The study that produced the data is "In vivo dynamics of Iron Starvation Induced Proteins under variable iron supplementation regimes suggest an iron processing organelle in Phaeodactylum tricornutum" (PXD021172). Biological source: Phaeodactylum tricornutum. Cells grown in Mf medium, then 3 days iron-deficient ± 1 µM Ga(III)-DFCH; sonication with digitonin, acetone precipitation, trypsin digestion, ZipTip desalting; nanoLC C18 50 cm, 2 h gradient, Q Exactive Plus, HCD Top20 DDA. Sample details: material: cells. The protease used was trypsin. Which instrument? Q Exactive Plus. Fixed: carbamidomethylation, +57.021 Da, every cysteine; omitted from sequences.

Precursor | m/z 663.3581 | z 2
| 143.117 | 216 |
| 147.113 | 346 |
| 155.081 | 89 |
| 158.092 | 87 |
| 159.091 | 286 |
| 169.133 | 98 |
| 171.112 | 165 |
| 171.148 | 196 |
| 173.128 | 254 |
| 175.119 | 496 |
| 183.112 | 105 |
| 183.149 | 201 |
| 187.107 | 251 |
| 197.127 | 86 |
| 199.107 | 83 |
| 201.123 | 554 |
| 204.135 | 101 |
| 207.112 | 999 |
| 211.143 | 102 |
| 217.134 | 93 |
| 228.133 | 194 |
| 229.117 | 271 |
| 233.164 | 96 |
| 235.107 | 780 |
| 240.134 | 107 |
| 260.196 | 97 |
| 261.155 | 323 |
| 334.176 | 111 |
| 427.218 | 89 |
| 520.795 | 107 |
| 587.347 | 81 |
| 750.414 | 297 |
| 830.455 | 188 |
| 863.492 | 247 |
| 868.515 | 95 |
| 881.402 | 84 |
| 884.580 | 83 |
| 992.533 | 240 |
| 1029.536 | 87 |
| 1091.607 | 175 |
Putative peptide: SFVELYNLVNK (confidence 99%)
Monoisotopic mass: 1324.7027 Da | Precursor error: -0.8 ppm | Intensity explained: 54% | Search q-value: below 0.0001 | Protein: E3 ubiquitin-protein ligase (PTTT1_LOCUS40021, A0A8J9TA71) | Position in protein: 516-526 | Species: Phaeodactylum tricornutum | Measured neutral mass: 1324.702 Da | Residues whose order the peaks leave open: S1-F2, N7-V9
Interpreted peaks:
| 143.117 | 216 | = none
| 147.113 | 346 | = y1
| 155.081 | 89 | = none
| 158.092 | 87 | = none
| 159.091 | 286 | = none
| 169.133 | 98 | = none
| 171.112 | 165 | = none
| 171.148 | 196 | = none
| 173.128 | 254 | = none
| 175.119 | 496 | = none
| 183.112 | 105 | = none
| 183.149 | 201 | = none
| 187.107 | 251 | = none
| 197.127 | 86 | = none
| 199.107 | 83 | = none
| 201.123 | 554 | = int VE-CO
| 204.135 | 101 | = none
| 207.112 | 999 | = a2
| 211.143 | 102 | = none
| 217.134 | 93 | = none
| 228.133 | 194 | = int NL
| 229.117 | 271 | = int VE
| 233.164 | 96 | = none
| 235.107 | 780 | = b2
| 240.134 | 107 | = none
| 260.196 | 97 | = none
| 261.155 | 323 | = y2
| 334.176 | 111 | = b3
| 427.218 | 89 | = none
| 520.795 | 107 | = none
| 587.347 | 81 | = y5
| 750.414 | 297 | = y6
| 830.455 | 188 | = none
| 863.492 | 247 | = y7
| 868.515 | 95 | = none
| 881.402 | 84 | = none
| 884.580 | 83 | = none
| 992.533 | 240 | = y8
| 1029.536 | 87 | = none
| 1091.607 | 175 | = y9